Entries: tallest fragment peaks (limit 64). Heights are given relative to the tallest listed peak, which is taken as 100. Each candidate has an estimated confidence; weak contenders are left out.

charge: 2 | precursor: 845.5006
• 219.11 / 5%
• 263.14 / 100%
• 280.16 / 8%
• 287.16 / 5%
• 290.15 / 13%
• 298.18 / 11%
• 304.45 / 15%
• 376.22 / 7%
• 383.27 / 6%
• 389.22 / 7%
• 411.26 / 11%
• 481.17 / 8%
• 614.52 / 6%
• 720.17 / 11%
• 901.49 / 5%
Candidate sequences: {"YVIFKIPATVPEGKK": 0.60}
Peak annotations:
• 219.11 / 5% unassigned
• 263.14 / 100% b2
• 280.16 / 8% int. TVP-H2O
• 287.16 / 5% unassigned
• 290.15 / 13% unassigned
• 298.18 / 11% int. TVP
• 304.45 / 15% unassigned
• 376.22 / 7% b3
• 383.27 / 6% unassigned
• 389.22 / 7% unassigned
• 411.26 / 11% unassigned
• 481.17 / 8% unassigned
• 614.52 / 6% unassigned
• 720.17 / 11% unassigned
• 901.49 / 5% unassigned

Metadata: The sample was taken from Homo sapiens. Sample conditions: material: cells; extract: streptavidin pull-down of biotinylated proteins. The proteins were cleaved with trypsin. The mass spectrometer used for acquisition was Q Exactive HF. Processing: isotope clusters collapsed and converted to charge 1; other peaks left as measured.